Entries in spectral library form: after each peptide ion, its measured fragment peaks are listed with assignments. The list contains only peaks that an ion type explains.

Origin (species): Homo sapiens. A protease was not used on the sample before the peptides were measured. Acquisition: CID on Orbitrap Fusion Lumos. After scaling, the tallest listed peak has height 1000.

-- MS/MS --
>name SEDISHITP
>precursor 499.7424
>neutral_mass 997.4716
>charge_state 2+
217.082 38 "b2"
217.118 26 "y2"
325.187 35 "y6-H2O^2+"
433.203 19 "b8-H2O^2+"
442.211 165 "b8^2+"
445.194 13 "b4"
554.294 42 "y5"
782.375 82 "b7"
883.416 1000 "b8"
Est. probability: 95%

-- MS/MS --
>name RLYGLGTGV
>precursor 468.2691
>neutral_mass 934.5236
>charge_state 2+
175.108 192 "y2"
270.192 85 "b2"
276.155 105 "y3"
315.166 454 "y4-H2O"
333.177 391 "y4"
372.214 17 "b7-H2O^2+"
381.219 39 "b7^2+"
400.724 618 "b8-H2O^2+"
409.729 125 "b8^2+"
428.249 33 "y5-H2O"
433.255 166 "b3"
446.260 51 "y5"
485.273 50 "y6-H2O"
490.277 63 "b4"
503.282 128 "y6"
603.361 1000 "b5"
648.334 32 "y7-H2O"
660.384 200 "b6"
666.343 73 "y7"
761.430 677 "b7"
800.442 52 "b8-H2O"
818.452 395 "b8"
Est. probability: 99%